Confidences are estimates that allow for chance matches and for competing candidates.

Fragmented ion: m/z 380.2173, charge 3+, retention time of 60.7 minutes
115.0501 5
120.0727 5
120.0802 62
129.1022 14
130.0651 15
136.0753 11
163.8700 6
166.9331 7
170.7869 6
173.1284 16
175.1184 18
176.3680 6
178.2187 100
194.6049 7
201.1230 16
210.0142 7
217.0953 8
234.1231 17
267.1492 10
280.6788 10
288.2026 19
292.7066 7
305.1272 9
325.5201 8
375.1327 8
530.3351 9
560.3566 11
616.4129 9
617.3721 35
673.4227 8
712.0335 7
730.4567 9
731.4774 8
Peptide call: NFFLSK[GG]IR, probability 99%
Mods: a diglycine remnant of ubiquitin on K6; Chemical formula: C53H83N15O13; Monoisotopic mass: 1137.6295 Da; Precursor mass error: +0.5 ppm; Protein match: E3 ubiquitin-protein ligase RNF114 (RNF114, Q9Y508); Position in protein: 97-104; Taxon: Homo sapiens; Residues the ladder does not order: N1-F3
Fragment matches: 175.1184 is y1, 288.2026 is y2, 530.3351 is y3, 617.3721 is y4, 730.4567 is y5, 234.1231 is a2, 120.0802 is immonium F

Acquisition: Sample organism: Homo sapiens. Sample conditions: strain: HEK293T; material: cells; genotype: mysterin wild type overexpression; extract: K-ε-GG ubiquitin remnant peptide enrichment. Enzyme: trypsin. Which instrument and fragmentation? Orbitrap Fusion Lumos and HCD.